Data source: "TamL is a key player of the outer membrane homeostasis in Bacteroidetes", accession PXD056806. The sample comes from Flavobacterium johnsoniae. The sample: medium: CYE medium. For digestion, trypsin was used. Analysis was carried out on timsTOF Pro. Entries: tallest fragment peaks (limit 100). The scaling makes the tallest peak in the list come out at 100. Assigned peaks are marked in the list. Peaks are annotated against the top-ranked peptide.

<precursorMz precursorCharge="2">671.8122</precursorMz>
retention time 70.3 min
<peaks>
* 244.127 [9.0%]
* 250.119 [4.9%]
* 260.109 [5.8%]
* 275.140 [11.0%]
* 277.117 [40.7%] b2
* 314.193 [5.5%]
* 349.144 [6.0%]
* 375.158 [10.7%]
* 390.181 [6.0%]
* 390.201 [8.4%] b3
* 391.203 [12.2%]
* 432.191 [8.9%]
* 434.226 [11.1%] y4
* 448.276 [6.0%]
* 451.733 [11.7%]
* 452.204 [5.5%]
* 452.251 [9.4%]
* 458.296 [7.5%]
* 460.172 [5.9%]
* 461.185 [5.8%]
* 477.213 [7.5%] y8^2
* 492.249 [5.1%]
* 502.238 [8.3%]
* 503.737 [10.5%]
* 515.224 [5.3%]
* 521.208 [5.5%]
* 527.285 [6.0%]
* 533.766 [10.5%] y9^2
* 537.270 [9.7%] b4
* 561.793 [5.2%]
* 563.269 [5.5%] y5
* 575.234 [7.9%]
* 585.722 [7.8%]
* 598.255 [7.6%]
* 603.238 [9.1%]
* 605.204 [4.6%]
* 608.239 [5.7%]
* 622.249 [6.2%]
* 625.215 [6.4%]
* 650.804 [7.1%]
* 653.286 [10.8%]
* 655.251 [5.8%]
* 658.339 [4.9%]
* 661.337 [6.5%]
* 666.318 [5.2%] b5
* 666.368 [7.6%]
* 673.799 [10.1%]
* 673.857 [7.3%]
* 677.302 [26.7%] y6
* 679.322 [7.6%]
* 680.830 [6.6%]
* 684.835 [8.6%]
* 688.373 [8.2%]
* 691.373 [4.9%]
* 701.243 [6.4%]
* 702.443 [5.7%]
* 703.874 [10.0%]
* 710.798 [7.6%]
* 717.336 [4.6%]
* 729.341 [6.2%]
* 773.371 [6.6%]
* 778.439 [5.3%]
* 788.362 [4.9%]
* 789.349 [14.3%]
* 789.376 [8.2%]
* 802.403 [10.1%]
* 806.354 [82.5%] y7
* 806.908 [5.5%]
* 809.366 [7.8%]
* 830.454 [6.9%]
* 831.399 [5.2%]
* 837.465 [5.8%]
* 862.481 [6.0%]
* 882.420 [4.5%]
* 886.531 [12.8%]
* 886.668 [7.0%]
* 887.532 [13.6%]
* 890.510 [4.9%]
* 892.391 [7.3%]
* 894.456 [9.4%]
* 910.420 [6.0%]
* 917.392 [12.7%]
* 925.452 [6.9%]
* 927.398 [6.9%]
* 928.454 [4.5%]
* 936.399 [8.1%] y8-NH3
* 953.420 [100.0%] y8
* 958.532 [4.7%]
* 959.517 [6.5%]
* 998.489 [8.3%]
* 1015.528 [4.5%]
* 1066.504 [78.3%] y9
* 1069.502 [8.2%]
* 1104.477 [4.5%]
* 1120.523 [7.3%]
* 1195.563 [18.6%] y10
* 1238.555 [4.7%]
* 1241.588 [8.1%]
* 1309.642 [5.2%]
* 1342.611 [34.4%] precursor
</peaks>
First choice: FEIFENETDAK
Certainty: confident, 99%
Modifications: none
Calculated monoisotopic mass: 1341.6089 Da
Precursor error: +0.7 ppm
Explained intensity: 42%
Termini: one end was not made by the enzyme
Order not shown by the fragments: T8-K11